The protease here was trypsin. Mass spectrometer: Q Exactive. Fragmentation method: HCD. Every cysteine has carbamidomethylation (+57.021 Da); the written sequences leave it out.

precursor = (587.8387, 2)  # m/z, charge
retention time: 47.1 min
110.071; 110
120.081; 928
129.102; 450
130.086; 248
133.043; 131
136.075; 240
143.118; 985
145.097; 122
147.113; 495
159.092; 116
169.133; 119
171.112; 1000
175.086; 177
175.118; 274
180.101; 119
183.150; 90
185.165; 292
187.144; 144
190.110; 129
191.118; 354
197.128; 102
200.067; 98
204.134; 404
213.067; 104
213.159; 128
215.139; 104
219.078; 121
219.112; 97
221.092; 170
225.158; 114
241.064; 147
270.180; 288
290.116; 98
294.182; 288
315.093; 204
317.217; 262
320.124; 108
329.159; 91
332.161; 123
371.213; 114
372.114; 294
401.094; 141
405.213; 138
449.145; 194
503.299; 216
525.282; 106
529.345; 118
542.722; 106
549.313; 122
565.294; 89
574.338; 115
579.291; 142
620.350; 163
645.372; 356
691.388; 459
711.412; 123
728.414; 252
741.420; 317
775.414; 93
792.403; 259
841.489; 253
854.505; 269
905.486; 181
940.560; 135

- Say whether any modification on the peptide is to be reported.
  Yes, it has oxidation on M5.

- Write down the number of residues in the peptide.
  The peptide has 11 residues.

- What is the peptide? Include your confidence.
  AVVLM(+15.99)AAWLGK (prob. 0.99)

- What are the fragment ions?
  147.113 is y1 | 204.134 is y2 | 317.217 is y3 | 503.299 is y4 | 574.338 is y5 | 645.372 is y6 | 792.403 is y7 | 905.486 is y8 | 171.112 is b2 | 270.180 is b3 | 129.102 is y1-H2O | 130.086 is y1-NH3 | 841.489 is y8-CH4SO | 940.560 is y9-CH4SO | 143.118 is a2 | 290.116 is int M(+15.99)AA | 329.159 is int AAW | 332.161 is int LM(+15.99)A | 159.092 is imm. W

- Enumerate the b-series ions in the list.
  b2 and b3.

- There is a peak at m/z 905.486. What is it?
  At m/z 905.486 the ion is y8, which denotes the last 8 residues (LMAAWLGK), charge 1+.

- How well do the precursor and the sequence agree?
  Since the calculated m/z is 587.8363, the error works out to +4.1 ppm.

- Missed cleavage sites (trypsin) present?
  None were missed.